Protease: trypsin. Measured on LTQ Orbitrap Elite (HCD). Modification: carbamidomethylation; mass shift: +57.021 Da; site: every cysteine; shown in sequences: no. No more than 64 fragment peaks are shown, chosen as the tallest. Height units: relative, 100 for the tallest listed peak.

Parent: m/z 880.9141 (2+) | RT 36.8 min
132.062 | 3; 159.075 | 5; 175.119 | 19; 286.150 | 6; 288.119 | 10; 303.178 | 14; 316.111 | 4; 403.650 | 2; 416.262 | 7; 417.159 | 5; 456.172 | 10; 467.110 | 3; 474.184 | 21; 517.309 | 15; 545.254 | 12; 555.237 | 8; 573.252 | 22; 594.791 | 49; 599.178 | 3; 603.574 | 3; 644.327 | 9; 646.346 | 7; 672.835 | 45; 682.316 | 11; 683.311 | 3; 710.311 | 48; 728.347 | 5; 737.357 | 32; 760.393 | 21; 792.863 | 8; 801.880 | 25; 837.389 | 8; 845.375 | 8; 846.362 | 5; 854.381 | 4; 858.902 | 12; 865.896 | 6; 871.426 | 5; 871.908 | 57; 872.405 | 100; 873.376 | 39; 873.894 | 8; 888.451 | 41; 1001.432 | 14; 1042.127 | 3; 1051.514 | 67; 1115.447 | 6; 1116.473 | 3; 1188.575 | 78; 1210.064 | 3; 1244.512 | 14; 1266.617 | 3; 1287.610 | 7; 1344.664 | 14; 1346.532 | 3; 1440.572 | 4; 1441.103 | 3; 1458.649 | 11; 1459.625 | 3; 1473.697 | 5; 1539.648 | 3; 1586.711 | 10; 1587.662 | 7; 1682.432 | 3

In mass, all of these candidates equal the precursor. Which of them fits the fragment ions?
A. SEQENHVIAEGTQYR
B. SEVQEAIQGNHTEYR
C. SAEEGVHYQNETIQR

Option: C; peptide: SAEEGVHYQNETIQR.

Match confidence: confident
Fragment ions: {"b2+": 159.075, "y1+": 175.119, "y2-NH3+": 286.150, "b3+": 288.119, "y2+": 303.178, "int. EEG": 316.111, "y3+": 416.262, "b4+": 417.159, "b5-H2O+": 456.172, "b5+": 474.184, "y4+": 517.309, "a6+": 545.254, "b6-H2O+": 555.237, "b6+": 573.252, "y9++": 594.791, "y10++": 644.327, "y5+": 646.346, "y11++": 672.835, "a7+": 682.316, "b7+": 710.311, "y12-H2O++": 728.347, "y12++": 737.357, "y6+": 760.393, "y13-H2O++": 792.863, "y13++": 801.880, "y14++": 837.389, "a8+": 845.375, "y7-NH3+": 871.426, "p-H2O++": 871.908, "p-NH3++": 872.405, "b8+": 873.376, "y7+": 888.451, "b9+": 1001.432, "y8+": 1051.514, "y9+": 1188.575, "b11+": 1244.512, "y11+": 1344.664, "b13+": 1458.649, "y12+": 1473.697, "b14+": 1586.711}